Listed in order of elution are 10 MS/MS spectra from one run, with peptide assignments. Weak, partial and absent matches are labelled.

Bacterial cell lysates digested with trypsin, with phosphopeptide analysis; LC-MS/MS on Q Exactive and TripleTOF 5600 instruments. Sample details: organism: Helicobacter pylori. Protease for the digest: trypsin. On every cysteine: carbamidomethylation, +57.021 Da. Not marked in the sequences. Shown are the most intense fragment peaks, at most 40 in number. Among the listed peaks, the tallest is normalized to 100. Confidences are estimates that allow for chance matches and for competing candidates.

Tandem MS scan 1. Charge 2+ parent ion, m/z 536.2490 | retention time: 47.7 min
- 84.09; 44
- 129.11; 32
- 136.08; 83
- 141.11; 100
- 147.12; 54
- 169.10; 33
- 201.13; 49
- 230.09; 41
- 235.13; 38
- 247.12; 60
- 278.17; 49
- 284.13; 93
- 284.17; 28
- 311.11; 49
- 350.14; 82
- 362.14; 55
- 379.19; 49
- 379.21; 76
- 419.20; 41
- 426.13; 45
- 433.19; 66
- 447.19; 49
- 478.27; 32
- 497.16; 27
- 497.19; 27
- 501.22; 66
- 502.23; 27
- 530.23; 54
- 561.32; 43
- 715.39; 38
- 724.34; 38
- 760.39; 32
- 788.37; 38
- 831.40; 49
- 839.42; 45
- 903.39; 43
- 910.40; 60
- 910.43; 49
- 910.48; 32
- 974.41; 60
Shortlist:
- PADYM(ox)VTMK | highly likely
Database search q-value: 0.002; Residues whose order the peaks leave open: P1-A2, V6-K9
Fragment matches:
- 84.09; 44 = ?
- 129.11; 32 = ?
- 136.08; 83 = ?
- 141.11; 100 = ?
- 147.12; 54 = ?
- 169.10; 33 = ?
- 201.13; 49 = ?
- 230.09; 41 = ?
- 235.13; 38 = ?
- 247.12; 60 = ?
- 278.17; 49 = ?
- 284.13; 93 = ?
- 284.17; 28 = ?
- 311.11; 49 = ?
- 350.14; 82 = ?
- 362.14; 55 = ?
- 379.19; 49 = ?
- 379.21; 76 = ?
- 419.20; 41 = ?
- 426.13; 45 = ?
- 433.19; 66 = ?
- 447.19; 49 = b4+
- 478.27; 32 = y4+
- 497.16; 27 = ?
- 497.19; 27 = ?
- 501.22; 66 = ?
- 502.23; 27 = ?
- 530.23; 54 = ?
- 561.32; 43 = ?
- 715.39; 38 = ?
- 724.34; 38 = ?
- 760.39; 32 = ?
- 788.37; 38 = y6+
- 831.40; 49 = ?
- 839.42; 45 = ?
- 903.39; 43 = y7+
- 910.40; 60 = ?
- 910.43; 49 = y8-CH4SO+
- 910.48; 32 = ?
- 974.41; 60 = ?

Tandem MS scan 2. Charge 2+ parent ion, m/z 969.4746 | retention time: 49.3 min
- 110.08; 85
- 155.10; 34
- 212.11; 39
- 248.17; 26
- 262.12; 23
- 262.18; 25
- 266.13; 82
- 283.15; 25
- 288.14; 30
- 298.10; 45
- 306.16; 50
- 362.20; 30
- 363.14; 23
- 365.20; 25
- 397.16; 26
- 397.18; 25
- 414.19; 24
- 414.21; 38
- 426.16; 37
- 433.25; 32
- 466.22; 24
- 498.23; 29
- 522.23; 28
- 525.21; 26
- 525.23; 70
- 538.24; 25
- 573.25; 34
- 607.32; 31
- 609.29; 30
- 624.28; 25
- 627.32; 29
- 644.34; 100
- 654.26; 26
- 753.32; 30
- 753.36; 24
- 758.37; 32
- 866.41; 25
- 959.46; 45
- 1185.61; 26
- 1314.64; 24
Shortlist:
- VCHQVELISNNPNASQQ | about even
Fragment matches:
- 110.08; 85 = ?
- 155.10; 34 = ?
- 212.11; 39 = ?
- 248.17; 26 = ?
- 262.12; 23 = ?
- 262.18; 25 = ?
- 266.13; 82 = ?
- 283.15; 25 = ?
- 288.14; 30 = ?
- 298.10; 45 = ?
- 306.16; 50 = ?
- 362.20; 30 = ?
- 363.14; 23 = ?
- 365.20; 25 = ?
- 397.16; 26 = b3+
- 397.18; 25 = ?
- 414.19; 24 = ?
- 414.21; 38 = ?
- 426.16; 37 = ?
- 433.25; 32 = ?
- 466.22; 24 = ?
- 498.23; 29 = ?
- 522.23; 28 = ?
- 525.21; 26 = ?
- 525.23; 70 = b4+
- 538.24; 25 = ?
- 573.25; 34 = ?
- 607.32; 31 = ?
- 609.29; 30 = ?
- 624.28; 25 = b5+
- 627.32; 29 = ?
- 644.34; 100 = ?
- 654.26; 26 = ?
- 753.32; 30 = b6+
- 753.36; 24 = b13++
- 758.37; 32 = ?
- 866.41; 25 = b7+
- 959.46; 45 = ?
- 1185.61; 26 = ?
- 1314.64; 24 = y12+

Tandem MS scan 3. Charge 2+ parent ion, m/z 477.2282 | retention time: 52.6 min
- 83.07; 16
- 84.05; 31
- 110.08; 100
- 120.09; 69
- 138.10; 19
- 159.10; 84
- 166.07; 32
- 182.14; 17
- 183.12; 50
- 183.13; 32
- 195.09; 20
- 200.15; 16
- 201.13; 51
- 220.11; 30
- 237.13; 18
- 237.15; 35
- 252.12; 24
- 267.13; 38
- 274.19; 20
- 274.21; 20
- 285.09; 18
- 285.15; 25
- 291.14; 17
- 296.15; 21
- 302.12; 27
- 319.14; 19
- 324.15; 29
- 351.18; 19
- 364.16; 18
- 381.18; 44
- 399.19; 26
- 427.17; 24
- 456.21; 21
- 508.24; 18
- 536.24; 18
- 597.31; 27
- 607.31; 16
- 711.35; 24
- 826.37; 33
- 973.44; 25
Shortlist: no confident match

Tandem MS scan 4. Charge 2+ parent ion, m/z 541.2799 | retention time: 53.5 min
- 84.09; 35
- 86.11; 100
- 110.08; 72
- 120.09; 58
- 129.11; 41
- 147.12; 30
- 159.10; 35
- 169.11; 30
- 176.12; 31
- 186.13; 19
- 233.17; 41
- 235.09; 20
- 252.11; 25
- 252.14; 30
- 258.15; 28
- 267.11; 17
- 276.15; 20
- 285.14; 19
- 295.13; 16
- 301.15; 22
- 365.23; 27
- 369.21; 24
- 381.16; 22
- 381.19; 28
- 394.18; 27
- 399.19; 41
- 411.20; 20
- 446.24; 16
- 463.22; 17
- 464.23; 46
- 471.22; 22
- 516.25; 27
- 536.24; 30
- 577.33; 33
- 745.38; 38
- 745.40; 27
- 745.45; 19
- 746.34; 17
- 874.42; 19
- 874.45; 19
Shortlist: unassigned

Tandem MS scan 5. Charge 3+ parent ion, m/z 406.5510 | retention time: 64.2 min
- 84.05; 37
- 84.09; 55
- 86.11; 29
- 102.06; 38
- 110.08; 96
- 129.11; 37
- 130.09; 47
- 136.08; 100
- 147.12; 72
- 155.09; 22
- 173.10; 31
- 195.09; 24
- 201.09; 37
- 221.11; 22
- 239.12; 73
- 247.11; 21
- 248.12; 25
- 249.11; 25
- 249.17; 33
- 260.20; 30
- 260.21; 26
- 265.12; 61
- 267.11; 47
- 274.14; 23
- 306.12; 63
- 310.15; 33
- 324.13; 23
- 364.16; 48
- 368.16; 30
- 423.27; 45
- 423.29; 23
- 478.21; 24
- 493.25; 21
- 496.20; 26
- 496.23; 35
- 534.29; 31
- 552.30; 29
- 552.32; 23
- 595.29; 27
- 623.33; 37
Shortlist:
- ATHQGVAEYLK at M+1 | highly likely
Residues whose order the peaks leave open: A1-H3, Q4-G5, L10-K11
Fragment matches:
- 84.05; 37 = ?
- 84.09; 55 = ?
- 86.11; 29 = ?
- 102.06; 38 = ?
- 110.08; 96 = ?
- 129.11; 37 = ?
- 130.09; 47 = ?
- 136.08; 100 = ?
- 147.12; 72 = ?
- 155.09; 22 = ?
- 173.10; 31 = ?
- 195.09; 24 = ?
- 201.09; 37 = ?
- 221.11; 22 = ?
- 239.12; 73 = ?
- 247.11; 21 = ?
- 248.12; 25 = b5++
- 249.11; 25 = ?
- 249.17; 33 = ?
- 260.20; 30 = y2+
- 260.21; 26 = ?
- 265.12; 61 = ?
- 267.11; 47 = ?
- 274.14; 23 = ?
- 306.12; 63 = ?
- 310.15; 33 = b3+
- 324.13; 23 = ?
- 364.16; 48 = ?
- 368.16; 30 = ?
- 423.27; 45 = y3+
- 423.29; 23 = ?
- 478.21; 24 = b5-NH3+
- 493.25; 21 = ?
- 496.20; 26 = ?
- 496.23; 35 = ?
- 534.29; 31 = y4-H2O+
- 552.30; 29 = y4+
- 552.32; 23 = ?
- 595.29; 27 = ?
- 623.33; 37 = y5+

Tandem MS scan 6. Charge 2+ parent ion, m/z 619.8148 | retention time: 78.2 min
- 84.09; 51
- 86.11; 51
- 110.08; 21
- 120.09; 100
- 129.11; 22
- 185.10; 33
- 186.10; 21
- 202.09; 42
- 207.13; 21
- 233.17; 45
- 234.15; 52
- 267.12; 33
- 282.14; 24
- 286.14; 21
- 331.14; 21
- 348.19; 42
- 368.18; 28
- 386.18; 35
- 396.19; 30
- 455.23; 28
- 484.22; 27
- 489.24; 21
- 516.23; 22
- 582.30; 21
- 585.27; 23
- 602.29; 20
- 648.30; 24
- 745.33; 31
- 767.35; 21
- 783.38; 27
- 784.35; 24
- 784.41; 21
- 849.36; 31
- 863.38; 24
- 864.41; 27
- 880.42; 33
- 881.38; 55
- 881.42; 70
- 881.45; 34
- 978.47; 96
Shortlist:
- FIPPSN(deam)SFNSK | highly likely
- FIPPSNSFNSK at M+1 | less likely
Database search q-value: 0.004; Residues whose order the peaks leave open: F1-I2, S5-N6, S7-F8, S10-K11
Fragment matches (best match):
- 84.09; 51 = ?
- 86.11; 51 = ?
- 110.08; 21 = ?
- 120.09; 100 = ?
- 129.11; 22 = ?
- 185.10; 33 = ?
- 186.10; 21 = ?
- 202.09; 42 = ?
- 207.13; 21 = ?
- 233.17; 45 = ?
- 234.15; 52 = y2+
- 267.12; 33 = ?
- 282.14; 24 = ?
- 286.14; 21 = ?
- 331.14; 21 = ?
- 348.19; 42 = y3+
- 368.18; 28 = ?
- 386.18; 35 = ?
- 396.19; 30 = ?
- 455.23; 28 = ?
- 484.22; 27 = ?
- 489.24; 21 = ?
- 516.23; 22 = ?
- 582.30; 21 = y5+
- 585.27; 23 = ?
- 602.29; 20 = ?
- 648.30; 24 = ?
- 745.33; 31 = ?
- 767.35; 21 = ?
- 783.38; 27 = ?
- 784.35; 24 = y7+
- 784.41; 21 = ?
- 849.36; 31 = ?
- 863.38; 24 = ?
- 864.41; 27 = ?
- 880.42; 33 = ?
- 881.38; 55 = ?
- 881.42; 70 = y8+
- 881.45; 34 = ?
- 978.47; 96 = y9+

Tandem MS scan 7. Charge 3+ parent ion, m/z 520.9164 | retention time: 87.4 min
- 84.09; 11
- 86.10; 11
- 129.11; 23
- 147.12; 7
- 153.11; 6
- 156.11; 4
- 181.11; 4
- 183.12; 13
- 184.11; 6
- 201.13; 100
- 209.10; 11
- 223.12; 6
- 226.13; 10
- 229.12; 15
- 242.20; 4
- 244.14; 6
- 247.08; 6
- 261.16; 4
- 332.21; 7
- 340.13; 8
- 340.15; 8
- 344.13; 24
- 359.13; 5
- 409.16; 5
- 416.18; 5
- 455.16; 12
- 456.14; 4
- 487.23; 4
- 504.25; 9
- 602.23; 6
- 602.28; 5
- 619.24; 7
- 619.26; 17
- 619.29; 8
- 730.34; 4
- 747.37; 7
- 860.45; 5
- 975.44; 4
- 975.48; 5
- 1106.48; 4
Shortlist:
- DLEPMDLKN(deam)GDANK | highly likely
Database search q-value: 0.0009; Residues whose order the peaks leave open: D1-L2, P4-M5, G10-K14
Fragment matches:
- 84.09; 11 = ?
- 86.10; 11 = ?
- 129.11; 23 = ?
- 147.12; 7 = ?
- 153.11; 6 = ?
- 156.11; 4 = ?
- 181.11; 4 = ?
- 183.12; 13 = ?
- 184.11; 6 = ?
- 201.13; 100 = ?
- 209.10; 11 = ?
- 223.12; 6 = ?
- 226.13; 10 = ?
- 229.12; 15 = b2+
- 242.20; 4 = ?
- 244.14; 6 = ?
- 247.08; 6 = ?
- 261.16; 4 = ?
- 332.21; 7 = ?
- 340.13; 8 = ?
- 340.15; 8 = b3-H2O+
- 344.13; 24 = ?
- 359.13; 5 = ?
- 409.16; 5 = ?
- 416.18; 5 = ?
- 455.16; 12 = ?
- 456.14; 4 = ?
- 487.23; 4 = ?
- 504.25; 9 = y5+
- 602.23; 6 = y6-NH3+
- 602.28; 5 = y11++
- 619.24; 7 = ?
- 619.26; 17 = y6+
- 619.29; 8 = ?
- 730.34; 4 = y7-NH3+
- 747.37; 7 = y7+
- 860.45; 5 = y8+
- 975.44; 4 = ?
- 975.48; 5 = y9+
- 1106.48; 4 = ?

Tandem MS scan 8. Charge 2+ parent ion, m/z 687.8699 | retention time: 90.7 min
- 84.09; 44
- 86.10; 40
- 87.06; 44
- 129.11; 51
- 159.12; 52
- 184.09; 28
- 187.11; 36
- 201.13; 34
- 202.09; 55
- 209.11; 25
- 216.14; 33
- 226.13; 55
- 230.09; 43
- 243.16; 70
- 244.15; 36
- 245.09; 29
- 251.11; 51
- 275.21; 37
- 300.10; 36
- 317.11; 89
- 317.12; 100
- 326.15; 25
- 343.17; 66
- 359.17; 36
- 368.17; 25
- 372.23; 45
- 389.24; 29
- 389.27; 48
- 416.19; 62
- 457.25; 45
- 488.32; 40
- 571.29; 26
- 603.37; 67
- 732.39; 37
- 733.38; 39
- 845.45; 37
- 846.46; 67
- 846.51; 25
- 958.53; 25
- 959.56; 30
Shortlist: no reliable match

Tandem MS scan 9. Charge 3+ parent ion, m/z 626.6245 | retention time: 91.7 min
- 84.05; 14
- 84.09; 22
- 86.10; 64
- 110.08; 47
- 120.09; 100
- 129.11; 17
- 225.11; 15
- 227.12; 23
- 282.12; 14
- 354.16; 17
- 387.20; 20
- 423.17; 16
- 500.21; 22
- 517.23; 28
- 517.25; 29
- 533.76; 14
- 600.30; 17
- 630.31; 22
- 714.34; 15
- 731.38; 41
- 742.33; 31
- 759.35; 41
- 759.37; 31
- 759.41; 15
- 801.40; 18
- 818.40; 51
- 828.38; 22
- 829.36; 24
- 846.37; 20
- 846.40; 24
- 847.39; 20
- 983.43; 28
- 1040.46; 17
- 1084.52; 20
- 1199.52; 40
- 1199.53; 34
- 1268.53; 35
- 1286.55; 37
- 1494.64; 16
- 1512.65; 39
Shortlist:
- RSSGELESHTDSPEFIS | almost certain
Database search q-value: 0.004; Cleavage: one end was not made by the enzyme; Residues whose order the peaks leave open: R1-E5, H9-T10, P13-E14, F15-S17
Fragment matches:
- 84.05; 14 = ?
- 84.09; 22 = ?
- 86.10; 64 = ?
- 110.08; 47 = ?
- 120.09; 100 = ?
- 129.11; 17 = ?
- 225.11; 15 = ?
- 227.12; 23 = ?
- 282.12; 14 = ?
- 354.16; 17 = ?
- 387.20; 20 = ?
- 423.17; 16 = ?
- 500.21; 22 = b5-NH3+
- 517.23; 28 = ?
- 517.25; 29 = b5+
- 533.76; 14 = b10-H2O++
- 600.30; 17 = ?
- 630.31; 22 = b6+
- 714.34; 15 = ?
- 731.38; 41 = ?
- 742.33; 31 = b7-NH3+
- 759.35; 41 = ?
- 759.37; 31 = b7+
- 759.41; 15 = ?
- 801.40; 18 = ?
- 818.40; 51 = a8+
- 828.38; 22 = b8-H2O+
- 829.36; 24 = b8-NH3+
- 846.37; 20 = ?
- 846.40; 24 = b8+
- 847.39; 20 = ?
- 983.43; 28 = ?
- 1040.46; 17 = ?
- 1084.52; 20 = b10+
- 1199.52; 40 = ?
- 1199.53; 34 = b11+
- 1268.53; 35 = b12-H2O+
- 1286.55; 37 = b12+
- 1494.64; 16 = b14-H2O+
- 1512.65; 39 = b14+

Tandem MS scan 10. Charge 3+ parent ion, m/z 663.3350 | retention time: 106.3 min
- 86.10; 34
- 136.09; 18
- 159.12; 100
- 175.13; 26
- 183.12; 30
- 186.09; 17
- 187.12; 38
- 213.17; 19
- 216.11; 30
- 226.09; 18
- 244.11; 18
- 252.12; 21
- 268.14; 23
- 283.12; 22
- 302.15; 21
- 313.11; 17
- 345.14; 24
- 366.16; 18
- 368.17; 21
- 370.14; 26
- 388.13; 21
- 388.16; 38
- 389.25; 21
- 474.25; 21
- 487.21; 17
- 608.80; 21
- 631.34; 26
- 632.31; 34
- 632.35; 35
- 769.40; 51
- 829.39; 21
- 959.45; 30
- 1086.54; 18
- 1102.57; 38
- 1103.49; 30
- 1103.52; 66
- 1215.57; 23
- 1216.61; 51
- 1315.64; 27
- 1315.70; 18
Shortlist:
- SVDSQGVVIGYNHN(deam)QTLR | about even
- SVDSQGVVIGYNHNQ(deam)TLR | less likely
Fragment matches (best match):
- 86.10; 34 = ?
- 136.09; 18 = ?
- 159.12; 100 = ?
- 175.13; 26 = ?
- 183.12; 30 = ?
- 186.09; 17 = ?
- 187.12; 38 = ?
- 213.17; 19 = ?
- 216.11; 30 = ?
- 226.09; 18 = ?
- 244.11; 18 = ?
- 252.12; 21 = ?
- 268.14; 23 = ?
- 283.12; 22 = ?
- 302.15; 21 = ?
- 313.11; 17 = ?
- 345.14; 24 = int(N(deam)QT)
- 366.16; 18 = ?
- 368.17; 21 = ?
- 370.14; 26 = ?
- 388.13; 21 = ?
- 388.16; 38 = ?
- 389.25; 21 = y3+
- 474.25; 21 = ?
- 487.21; 17 = ?
- 608.80; 21 = y10++
- 631.34; 26 = ?
- 632.31; 34 = ?
- 632.35; 35 = y5+
- 769.40; 51 = y6+
- 829.39; 21 = ?
- 959.45; 30 = ?
- 1086.54; 18 = ?
- 1102.57; 38 = ?
- 1103.49; 30 = ?
- 1103.52; 66 = y9+
- 1215.57; 23 = ?
- 1216.61; 51 = y10+
- 1315.64; 27 = ?
- 1315.70; 18 = y11+